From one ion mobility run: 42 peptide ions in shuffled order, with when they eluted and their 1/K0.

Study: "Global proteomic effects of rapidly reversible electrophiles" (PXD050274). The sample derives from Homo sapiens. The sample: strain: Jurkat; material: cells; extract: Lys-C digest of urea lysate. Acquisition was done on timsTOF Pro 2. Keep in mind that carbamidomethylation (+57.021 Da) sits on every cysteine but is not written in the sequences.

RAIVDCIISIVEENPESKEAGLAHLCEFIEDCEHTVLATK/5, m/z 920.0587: 52.0 min, 1/K0 1.070
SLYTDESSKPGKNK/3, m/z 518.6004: 15.0 min, 1/K0 0.761
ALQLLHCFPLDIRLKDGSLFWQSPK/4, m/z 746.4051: 44.7 min, 1/K0 0.921
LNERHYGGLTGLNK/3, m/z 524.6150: 21.3 min, 1/K0 0.793
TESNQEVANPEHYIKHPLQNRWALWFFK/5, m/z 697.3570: 39.2 min, 1/K0 0.937
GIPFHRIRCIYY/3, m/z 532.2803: 29.7 min, 1/K0 0.769
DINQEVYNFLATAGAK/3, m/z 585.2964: 48.2 min, 1/K0 0.827
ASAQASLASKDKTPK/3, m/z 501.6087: 14.3 min, 1/K0 0.778
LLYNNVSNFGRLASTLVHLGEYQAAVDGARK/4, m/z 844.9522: 46.4 min, 1/K0 1.043
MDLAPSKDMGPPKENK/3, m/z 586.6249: 22.4 min, 1/K0 0.859
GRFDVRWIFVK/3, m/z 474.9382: 37.6 min, 1/K0 0.753
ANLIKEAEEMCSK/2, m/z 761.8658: 30.1 min, 1/K0 1.035
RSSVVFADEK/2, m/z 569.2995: 20.0 min, 1/K0 0.880
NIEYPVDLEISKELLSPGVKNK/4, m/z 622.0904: 39.7 min, 1/K0 0.866
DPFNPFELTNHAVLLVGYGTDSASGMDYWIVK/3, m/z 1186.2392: 54.9 min, 1/K0 1.099
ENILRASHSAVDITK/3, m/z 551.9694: 24.4 min, 1/K0 0.809
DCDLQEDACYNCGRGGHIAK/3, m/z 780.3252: 21.2 min, 1/K0 0.915
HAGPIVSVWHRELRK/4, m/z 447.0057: 22.5 min, 1/K0 0.735
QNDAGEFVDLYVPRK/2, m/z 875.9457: 33.9 min, 1/K0 1.075
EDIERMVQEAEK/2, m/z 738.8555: 30.2 min, 1/K0 1.003
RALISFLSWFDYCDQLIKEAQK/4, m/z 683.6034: 49.0 min, 1/K0 0.898
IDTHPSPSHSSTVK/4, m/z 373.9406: 14.0 min, 1/K0 0.723
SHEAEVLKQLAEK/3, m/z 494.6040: 25.4 min, 1/K0 0.781
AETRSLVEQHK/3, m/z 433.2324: 14.0 min, 1/K0 0.720
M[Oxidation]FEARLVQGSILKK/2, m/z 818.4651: 28.1 min, 1/K0 1.092
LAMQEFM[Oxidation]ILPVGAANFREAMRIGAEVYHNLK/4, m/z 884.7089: 50.5 min, 1/K0 1.095
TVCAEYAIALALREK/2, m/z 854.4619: 38.5 min, 1/K0 1.146
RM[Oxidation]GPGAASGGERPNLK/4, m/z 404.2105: 15.2 min, 1/K0 0.748
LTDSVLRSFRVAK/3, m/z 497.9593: 29.2 min, 1/K0 0.788
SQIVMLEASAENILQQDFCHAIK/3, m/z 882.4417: 49.3 min, 1/K0 1.069
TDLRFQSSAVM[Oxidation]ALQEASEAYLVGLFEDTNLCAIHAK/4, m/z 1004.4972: 56.6 min, 1/K0 1.140
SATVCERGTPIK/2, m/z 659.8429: 17.5 min, 1/K0 0.922
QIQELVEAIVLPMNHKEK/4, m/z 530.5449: 40.7 min, 1/K0 0.761
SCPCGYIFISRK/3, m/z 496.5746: 28.7 min, 1/K0 0.753
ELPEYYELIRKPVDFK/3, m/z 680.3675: 36.8 min, 1/K0 0.899
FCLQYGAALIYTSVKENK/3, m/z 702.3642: 41.0 min, 1/K0 0.971
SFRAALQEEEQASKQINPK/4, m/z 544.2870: 27.3 min, 1/K0 0.825
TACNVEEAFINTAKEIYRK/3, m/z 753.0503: 39.6 min, 1/K0 0.977
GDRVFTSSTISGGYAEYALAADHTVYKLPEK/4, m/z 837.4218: 36.1 min, 1/K0 1.009
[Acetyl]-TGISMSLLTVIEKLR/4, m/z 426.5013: 31.8 min, 1/K0 0.740
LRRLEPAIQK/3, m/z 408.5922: 18.8 min, 1/K0 0.774
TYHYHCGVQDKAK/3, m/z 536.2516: 13.2 min, 1/K0 0.775